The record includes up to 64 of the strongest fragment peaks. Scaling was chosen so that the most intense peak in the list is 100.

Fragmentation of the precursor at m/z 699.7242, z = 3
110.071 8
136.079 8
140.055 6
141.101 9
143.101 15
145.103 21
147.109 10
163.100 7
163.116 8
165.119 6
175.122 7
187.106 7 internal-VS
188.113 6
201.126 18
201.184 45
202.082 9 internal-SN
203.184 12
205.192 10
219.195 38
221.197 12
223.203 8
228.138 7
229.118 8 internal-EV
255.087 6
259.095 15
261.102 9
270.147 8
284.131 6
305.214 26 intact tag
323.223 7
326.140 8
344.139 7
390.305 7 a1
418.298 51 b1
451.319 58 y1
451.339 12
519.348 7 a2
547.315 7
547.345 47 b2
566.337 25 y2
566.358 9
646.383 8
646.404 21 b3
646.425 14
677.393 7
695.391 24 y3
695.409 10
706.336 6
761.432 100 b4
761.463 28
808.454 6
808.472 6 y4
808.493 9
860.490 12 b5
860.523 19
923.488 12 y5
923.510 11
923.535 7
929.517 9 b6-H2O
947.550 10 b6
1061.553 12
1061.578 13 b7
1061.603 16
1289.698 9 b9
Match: [+304.2054]-IEVDVSNLDIEDK[+304.2054]
Match confidence: 0.99
Modifications: an iTRAQ 8-plex tag on the N-terminus and an iTRAQ 8-plex tag on K13; Formula: C77[13C]14H153N21[15N]2O32; Monoisotopic mass: 2096.1462 Da; Matched intensity: 48%; Bonds covered: 12 of 12; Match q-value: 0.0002

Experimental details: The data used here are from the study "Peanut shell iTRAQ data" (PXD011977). The sample derives from Arachis hypogaea. The sample: run type: fraction series; material: shell; extract: high-pH reversed-phase peptide fraction; itraq channels: mixed treatment conditions. Cleaved with trypsin. The instrument in this experiment was TripleTOF 5600.